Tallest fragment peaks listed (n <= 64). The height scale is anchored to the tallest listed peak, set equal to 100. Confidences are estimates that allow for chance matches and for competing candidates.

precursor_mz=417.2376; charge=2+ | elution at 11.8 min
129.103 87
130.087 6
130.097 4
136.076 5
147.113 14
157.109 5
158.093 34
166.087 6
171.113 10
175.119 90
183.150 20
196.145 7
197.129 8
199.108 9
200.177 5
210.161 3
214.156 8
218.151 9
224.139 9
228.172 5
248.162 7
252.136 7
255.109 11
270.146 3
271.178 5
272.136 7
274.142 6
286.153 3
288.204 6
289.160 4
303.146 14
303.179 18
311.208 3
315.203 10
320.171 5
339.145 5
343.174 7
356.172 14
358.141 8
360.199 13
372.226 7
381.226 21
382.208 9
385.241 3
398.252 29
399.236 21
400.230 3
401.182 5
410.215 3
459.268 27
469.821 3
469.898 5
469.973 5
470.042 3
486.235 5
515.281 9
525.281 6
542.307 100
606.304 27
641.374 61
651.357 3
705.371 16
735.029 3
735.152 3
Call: KVM[+15.9949]VANR (0.99)
Modified residues: oxidation on M3
Molecular formula: C34H64N12O10S
Theoretical neutral mass: 832.4589 Da
Bond coverage: 6 of 6
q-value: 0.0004
From protein: Pyruvate carboxylase, mitochondrial (PC, P11498)
Position in protein: 39-45
Observed mass: 832.461 Da
Order not shown by the fragments: none
Annotation:
157.109,y1-H2O
158.093,y1-NH3
175.119,y1
200.177,a2
210.161,b2-H2O
228.172,b2
272.136,y2-NH3
289.160,y2
311.208,b3-CH4SO
343.174,y3-NH3
360.199,y3
385.241,precursor-CH4SO^2
459.268,y4
542.307,y5-CH4SO
606.304,y5
641.374,y6-CH4SO
705.371,y6

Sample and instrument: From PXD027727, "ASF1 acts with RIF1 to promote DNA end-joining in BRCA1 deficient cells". Derived from Homo sapiens. Experimental condition: strain: HEK293T; material: cells; genotype: SFB tag knock-in at endogenous RIF1 N-terminus; treatment: bait: SFB-RIF1; extract: soluble fraction, tandem affinity purification. Digest: trypsin. MS instrument: Q Exactive HF | fragmentation: HCD.